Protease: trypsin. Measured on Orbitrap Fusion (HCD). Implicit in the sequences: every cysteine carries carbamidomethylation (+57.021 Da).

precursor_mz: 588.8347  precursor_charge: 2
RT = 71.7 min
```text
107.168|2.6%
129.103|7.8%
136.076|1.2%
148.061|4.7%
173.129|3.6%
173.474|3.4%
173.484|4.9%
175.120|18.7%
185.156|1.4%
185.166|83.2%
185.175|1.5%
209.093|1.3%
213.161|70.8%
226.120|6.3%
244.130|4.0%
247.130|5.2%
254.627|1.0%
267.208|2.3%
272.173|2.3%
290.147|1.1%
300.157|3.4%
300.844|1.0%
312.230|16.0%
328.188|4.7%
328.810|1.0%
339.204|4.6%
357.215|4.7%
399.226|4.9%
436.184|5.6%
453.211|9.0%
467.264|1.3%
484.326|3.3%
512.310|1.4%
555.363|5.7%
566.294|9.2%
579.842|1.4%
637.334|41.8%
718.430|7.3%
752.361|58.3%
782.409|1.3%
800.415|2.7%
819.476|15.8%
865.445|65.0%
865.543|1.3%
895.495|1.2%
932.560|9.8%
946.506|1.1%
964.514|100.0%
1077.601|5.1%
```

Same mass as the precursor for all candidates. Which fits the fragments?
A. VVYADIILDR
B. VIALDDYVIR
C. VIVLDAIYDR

VIVLDAIYDR, listed as C. Match counts for b and y ions: 3 for A, 5 for B and 11 for C.

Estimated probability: 99%
Peak identities:
- 175.120: y1+
- 290.147: y2+
- 453.211: y3+
- 566.294: y4+
- 637.334: y5+
- 752.361: y6+
- 865.445: y7+
- 964.514: y8+
- 1077.601: y9+
- 213.161: b2+
- 312.230: b3+
- 436.184: y3-NH3+
- 946.506: y8-H2O+
- 185.166: a2+
- 300.157: int(LDA)
- 328.188: int(VLD)
- 399.226: int(VLDA)
- 136.076: immonium Y